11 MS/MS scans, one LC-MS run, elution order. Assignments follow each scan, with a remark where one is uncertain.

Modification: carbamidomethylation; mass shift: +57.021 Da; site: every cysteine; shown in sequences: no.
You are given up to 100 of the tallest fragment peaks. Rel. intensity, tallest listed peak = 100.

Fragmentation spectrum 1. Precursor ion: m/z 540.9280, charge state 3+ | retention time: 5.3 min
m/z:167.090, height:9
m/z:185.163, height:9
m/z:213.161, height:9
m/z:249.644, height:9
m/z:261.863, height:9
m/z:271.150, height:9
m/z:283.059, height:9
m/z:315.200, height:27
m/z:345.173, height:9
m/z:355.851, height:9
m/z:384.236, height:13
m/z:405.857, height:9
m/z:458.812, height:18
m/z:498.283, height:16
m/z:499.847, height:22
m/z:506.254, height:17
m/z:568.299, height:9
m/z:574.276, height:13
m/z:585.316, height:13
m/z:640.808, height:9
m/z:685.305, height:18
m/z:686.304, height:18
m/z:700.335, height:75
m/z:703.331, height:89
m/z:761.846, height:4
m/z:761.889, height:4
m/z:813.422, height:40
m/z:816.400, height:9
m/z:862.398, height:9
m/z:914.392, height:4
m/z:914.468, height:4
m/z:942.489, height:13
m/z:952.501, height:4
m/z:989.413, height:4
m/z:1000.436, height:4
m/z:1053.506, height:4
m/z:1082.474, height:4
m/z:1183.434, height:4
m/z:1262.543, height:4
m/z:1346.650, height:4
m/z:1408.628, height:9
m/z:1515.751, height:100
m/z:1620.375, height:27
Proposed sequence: no confident match
Neutral mass: 1619.762 Da

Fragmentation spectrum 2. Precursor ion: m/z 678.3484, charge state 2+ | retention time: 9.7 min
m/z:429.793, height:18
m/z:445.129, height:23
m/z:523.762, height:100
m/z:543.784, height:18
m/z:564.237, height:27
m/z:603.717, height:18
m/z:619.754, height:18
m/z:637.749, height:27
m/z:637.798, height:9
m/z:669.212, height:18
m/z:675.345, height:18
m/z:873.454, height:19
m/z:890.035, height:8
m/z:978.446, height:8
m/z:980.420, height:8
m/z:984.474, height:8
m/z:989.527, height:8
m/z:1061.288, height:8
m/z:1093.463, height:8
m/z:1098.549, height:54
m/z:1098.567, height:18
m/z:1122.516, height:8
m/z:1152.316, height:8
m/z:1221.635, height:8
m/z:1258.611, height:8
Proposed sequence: SGLPQPTPTSTNR, probability 0.85
Modifications: none; Elemental formula: C56H94N18O21; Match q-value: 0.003; Neutral mass: 1354.682 Da
Labelled peaks: 675.345 = y6, 873.454 = y8, 1098.549 = y10, 984.474 = y9-NH3

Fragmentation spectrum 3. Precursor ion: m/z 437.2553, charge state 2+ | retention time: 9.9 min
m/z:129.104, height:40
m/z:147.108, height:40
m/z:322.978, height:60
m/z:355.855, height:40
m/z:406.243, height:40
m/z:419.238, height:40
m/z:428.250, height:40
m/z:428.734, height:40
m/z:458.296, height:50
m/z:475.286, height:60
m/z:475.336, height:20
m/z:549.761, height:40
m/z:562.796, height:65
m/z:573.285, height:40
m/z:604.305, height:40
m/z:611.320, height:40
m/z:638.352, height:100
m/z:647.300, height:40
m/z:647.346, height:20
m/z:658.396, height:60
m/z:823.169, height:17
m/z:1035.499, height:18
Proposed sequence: unassigned
Neutral mass: 872.496 Da

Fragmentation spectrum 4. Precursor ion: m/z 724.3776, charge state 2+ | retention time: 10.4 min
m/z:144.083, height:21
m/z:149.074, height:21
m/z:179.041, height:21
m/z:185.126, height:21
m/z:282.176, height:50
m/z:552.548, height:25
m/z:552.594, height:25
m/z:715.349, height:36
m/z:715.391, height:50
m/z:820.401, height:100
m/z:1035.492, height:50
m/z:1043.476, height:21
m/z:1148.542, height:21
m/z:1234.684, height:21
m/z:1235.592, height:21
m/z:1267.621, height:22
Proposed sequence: VLSLSQSQSQQSR, probability 0.80
Neutral mass: 1446.741 Da
Labelled peaks: 820.401 = y7, 1035.492 = y9, 1235.592 = y11, 715.391 = b7, 715.349 = y6-H2O, 282.176 = b3-H2O

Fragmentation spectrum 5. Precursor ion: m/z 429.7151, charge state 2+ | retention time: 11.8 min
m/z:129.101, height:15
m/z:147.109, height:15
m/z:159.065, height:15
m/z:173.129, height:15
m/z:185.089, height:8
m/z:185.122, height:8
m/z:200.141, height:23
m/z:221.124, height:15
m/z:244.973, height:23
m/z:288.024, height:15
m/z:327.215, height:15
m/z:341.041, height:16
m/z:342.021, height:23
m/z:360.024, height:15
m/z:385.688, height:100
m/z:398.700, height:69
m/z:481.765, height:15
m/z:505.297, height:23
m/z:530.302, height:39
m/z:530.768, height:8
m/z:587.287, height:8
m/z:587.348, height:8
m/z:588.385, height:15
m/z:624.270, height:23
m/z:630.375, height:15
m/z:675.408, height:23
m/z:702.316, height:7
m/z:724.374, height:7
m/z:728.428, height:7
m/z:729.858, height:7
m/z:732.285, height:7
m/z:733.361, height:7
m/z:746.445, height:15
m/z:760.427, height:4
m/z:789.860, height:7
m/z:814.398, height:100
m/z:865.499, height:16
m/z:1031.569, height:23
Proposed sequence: no peptide assigned
Neutral mass: 857.416 Da

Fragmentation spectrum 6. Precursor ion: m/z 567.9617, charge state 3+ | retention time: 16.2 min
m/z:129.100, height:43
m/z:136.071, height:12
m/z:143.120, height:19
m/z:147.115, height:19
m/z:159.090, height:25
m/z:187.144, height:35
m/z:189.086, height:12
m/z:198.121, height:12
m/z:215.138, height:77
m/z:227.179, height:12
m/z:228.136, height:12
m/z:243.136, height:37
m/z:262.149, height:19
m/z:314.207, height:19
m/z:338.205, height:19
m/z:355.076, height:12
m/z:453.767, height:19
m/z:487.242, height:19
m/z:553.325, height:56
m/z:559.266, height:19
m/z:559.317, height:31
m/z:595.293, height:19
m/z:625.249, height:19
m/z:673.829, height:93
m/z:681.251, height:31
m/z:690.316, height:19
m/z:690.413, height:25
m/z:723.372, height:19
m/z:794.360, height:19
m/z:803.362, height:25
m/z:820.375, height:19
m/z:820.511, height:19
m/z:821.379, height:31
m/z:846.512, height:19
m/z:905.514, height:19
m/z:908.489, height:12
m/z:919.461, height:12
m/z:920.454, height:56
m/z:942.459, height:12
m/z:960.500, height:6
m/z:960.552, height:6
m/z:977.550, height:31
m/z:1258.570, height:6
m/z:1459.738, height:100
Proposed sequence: no confident match
Neutral mass: 1700.863 Da

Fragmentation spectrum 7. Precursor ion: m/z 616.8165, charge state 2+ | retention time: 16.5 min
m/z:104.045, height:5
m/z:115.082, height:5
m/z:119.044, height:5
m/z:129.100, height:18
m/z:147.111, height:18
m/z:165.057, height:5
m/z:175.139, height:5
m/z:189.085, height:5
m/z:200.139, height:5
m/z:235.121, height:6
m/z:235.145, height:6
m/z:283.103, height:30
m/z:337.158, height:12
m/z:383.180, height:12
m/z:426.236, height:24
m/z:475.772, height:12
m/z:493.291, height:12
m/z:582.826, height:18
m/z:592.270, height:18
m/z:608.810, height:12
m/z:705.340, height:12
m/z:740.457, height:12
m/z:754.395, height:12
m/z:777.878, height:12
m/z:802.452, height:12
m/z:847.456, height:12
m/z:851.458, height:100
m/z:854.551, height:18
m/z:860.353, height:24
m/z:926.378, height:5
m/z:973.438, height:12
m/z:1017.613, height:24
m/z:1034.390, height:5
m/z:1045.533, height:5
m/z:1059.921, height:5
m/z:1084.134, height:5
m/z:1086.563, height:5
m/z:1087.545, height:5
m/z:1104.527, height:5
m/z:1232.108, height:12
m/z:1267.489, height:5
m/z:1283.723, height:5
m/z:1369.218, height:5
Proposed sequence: [Gln->pyro-Glu]-QGNVPHEDLLK, probability 0.85
Modifications: cyclisation to pyroglutamate on the N-terminus; Elemental formula: C54H85N15O18; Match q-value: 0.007; Neutral mass: 1231.618 Da
Labelled peaks: 147.111 = y1, 754.395 = y6, 851.458 = y7, 426.236 = y7^2+, 475.772 = y8^2+, 283.103 = b3, 860.353 = b8, 973.438 = b9, 592.270 = internal PHEDL

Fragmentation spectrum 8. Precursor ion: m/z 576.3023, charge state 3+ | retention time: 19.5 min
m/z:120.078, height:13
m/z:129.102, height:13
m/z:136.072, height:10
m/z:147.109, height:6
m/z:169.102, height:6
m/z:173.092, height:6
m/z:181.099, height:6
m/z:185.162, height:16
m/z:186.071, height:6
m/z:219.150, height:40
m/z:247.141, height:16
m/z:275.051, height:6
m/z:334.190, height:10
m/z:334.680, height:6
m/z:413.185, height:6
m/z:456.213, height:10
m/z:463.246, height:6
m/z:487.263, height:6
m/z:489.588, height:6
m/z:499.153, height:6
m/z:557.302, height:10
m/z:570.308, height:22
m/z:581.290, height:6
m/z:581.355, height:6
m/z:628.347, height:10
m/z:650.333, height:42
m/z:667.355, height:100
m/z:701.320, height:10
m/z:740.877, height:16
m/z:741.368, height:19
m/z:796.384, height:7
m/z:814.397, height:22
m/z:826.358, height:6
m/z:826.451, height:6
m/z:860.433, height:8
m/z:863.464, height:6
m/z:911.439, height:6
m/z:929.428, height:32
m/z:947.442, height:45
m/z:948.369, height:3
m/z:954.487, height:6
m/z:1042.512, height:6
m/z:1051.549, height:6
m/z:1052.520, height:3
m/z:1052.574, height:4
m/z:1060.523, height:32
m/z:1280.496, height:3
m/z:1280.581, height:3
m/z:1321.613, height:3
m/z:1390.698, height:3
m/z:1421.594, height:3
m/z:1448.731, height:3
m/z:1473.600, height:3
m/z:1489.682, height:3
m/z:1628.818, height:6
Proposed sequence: no confident match
Neutral mass: 1725.885 Da

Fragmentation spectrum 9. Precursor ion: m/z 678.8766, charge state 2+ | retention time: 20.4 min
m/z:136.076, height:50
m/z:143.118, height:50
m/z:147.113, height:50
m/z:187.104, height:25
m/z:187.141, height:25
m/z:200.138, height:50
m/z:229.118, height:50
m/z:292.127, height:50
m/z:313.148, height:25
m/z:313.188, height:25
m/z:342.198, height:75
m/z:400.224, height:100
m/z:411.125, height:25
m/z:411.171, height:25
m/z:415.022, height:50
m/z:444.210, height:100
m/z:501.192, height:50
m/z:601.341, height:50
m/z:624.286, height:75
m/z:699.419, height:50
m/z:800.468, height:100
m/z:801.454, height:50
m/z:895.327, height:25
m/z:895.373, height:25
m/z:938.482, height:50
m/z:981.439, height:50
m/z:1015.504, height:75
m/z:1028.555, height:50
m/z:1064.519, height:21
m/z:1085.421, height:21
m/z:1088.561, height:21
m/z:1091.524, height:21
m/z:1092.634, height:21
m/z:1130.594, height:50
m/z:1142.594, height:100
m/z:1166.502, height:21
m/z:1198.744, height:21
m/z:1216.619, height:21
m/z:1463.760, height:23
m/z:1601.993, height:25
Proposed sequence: TINDITVSIPQR, probability 0.80
Neutral mass: 1355.739 Da
Labelled peaks: 400.224 = y3, 699.419 = y6, 800.468 = y7, 1028.555 = y9, 1142.594 = y10, 444.210 = b4, 187.141 = a2

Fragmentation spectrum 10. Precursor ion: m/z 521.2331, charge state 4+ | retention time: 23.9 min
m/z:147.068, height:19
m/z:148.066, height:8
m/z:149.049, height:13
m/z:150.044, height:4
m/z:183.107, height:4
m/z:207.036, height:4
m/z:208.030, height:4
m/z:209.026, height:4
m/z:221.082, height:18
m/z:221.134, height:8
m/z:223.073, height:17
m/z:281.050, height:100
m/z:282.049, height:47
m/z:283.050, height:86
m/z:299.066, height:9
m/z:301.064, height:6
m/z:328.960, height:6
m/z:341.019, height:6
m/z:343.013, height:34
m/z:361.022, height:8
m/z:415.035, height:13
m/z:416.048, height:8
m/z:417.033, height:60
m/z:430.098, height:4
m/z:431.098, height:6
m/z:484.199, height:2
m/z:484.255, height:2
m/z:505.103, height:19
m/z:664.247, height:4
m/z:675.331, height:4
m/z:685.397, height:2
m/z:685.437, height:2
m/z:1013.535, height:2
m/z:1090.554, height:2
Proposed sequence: not identified
Neutral mass: 2080.903 Da

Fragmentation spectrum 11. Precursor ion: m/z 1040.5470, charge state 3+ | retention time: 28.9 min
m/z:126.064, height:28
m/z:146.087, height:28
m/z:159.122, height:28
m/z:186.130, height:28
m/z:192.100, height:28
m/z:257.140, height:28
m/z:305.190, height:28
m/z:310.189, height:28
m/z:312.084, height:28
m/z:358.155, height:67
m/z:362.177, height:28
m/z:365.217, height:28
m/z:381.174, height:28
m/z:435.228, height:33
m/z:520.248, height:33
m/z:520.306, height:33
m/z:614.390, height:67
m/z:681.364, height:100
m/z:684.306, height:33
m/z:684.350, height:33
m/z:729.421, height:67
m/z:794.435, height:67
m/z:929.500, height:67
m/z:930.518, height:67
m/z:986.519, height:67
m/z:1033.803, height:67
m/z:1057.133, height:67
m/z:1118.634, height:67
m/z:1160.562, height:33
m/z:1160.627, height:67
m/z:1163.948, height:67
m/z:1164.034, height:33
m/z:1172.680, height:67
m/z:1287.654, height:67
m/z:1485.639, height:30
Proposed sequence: NVGVHVTPTVSVNGIIADSVSSGTEPNELVK, probability 0.50
Neutral mass: 3118.619 Da
Labelled peaks: 929.500 = y8, 986.519 = y9, 1160.562 = y11, 681.364 = b14^2+, 794.435 = b16^2+, 1287.654 = b13-NH3

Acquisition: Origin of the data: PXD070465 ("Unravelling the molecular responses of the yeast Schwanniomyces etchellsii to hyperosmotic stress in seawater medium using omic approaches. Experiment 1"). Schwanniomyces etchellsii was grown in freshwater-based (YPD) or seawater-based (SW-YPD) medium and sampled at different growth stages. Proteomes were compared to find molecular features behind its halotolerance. Conditions of this sample: organism: Schwanniomyces etchellsii; strain: CECT 11406; material: yeast cells. Digestion was done with trypsin. Note that the instrument was TripleTOF 6600+.